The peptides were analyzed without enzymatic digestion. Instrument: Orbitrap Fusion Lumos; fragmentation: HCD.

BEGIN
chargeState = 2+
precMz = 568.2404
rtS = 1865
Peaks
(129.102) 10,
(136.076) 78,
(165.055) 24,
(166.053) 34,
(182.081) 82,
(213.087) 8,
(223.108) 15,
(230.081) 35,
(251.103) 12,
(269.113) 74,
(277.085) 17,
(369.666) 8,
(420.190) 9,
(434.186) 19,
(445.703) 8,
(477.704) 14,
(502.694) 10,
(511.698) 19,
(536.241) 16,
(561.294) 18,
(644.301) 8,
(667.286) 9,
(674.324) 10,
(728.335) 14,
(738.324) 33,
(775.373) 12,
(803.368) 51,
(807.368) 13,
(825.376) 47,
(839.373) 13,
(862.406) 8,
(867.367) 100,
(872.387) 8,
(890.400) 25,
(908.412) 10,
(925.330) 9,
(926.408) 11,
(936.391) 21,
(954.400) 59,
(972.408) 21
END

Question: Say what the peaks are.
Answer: 136.08 (Y immonium); 182.08 (y1); 251.10 (y2-18); 269.11 (y2); 277.09 (M[+15.9949]E internal); 369.67 (b6^2); 434.19 (b7^2); 477.70 (b8^2); 536.24 (parent-64^2); 667.29 (b5); 674.32 (b6-64); 738.32 (b6); 803.37 (b7-64); 807.37 (y7-18); 825.38 (y7); 839.37 (a7); 867.37 (b7); 890.40 (b8-64); 908.41 (y8-64); 926.41 (a8); 936.39 (b8-18); 954.40 (b8); 972.41 (y8)

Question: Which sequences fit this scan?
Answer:
#1 YM[+15.9949]ERAAESY (prob. 99%)

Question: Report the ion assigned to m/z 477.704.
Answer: m/z 477.704 = b8^2; the first 8 residues (YMERAAES), charge 2+.

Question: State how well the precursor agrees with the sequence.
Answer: Error +0.9 ppm vs. calculated m/z 568.2399.

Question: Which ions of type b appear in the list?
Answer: b5, b6, b7 and b8.

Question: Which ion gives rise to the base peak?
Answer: That peak, m/z 867.367, is b7: the first 7 residues (YMERAAE), charge 1+.